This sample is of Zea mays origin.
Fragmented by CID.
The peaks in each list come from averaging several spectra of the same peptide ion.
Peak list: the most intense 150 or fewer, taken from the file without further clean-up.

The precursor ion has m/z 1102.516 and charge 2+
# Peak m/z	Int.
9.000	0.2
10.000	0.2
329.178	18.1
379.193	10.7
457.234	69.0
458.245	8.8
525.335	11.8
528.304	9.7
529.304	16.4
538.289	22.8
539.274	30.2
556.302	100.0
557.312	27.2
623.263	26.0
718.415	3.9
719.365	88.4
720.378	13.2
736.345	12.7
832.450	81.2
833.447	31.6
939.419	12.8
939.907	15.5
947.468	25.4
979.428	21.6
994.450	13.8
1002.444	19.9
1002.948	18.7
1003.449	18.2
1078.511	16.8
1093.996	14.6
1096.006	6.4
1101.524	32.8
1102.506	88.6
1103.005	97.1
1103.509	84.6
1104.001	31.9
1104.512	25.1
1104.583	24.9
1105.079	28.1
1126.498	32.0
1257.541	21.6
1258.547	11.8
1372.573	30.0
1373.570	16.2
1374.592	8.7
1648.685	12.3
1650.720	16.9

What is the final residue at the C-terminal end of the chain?
Lysine, written K.

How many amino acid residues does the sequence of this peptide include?
18 residues in total.

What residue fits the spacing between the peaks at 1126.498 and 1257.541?
That is a gap of 131.043, so it matches methionine (M) (residue mass 131.040).

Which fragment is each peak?
b5+: 556.302
precursor++ isotope: 1103.005
precursor++: 1102.506
b6+: 719.365
precursor++ 2nd isotope: 1103.509
b7+: 832.450
b4+: 457.234
y9+: 1126.498
precursor++ 3rd isotope: 1104.001
b7+ isotope: 833.447
b5-NH3+: 539.274
y11+: 1372.573
b5+ isotope: 557.312
y5+: 623.263
b8+: 947.468
b5-H2O+: 538.289
y10+: 1257.541
y8+: 979.428
y16++: 1002.444
y16++ isotope: 1002.948
y16++ 2nd isotope: 1003.449
b3+: 329.178
b9+: 1078.511
y11+ isotope: 1373.570
precursor-NH3++: 1093.996
b6+ isotope: 720.378
y6+: 736.345
y13+: 1648.685
y10+ isotope: 1258.547
y3+: 379.193
a5+: 528.304
b4+ isotope: 458.245
y11+ 2nd isotope: 1374.592

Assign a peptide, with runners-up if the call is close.
SLQQVYIDMFDQIDETMK
Posterior probability: 99%

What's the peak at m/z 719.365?
m/z 719.365 is assigned as b6+, that is, the first 6 residues (SLQQVY), charge 1+.

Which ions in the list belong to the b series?
b3, b4, b5, b6, b7, b8 and b9.

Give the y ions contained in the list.
y3, y5, y6, y8, y9, y10, y11, y13 and y16.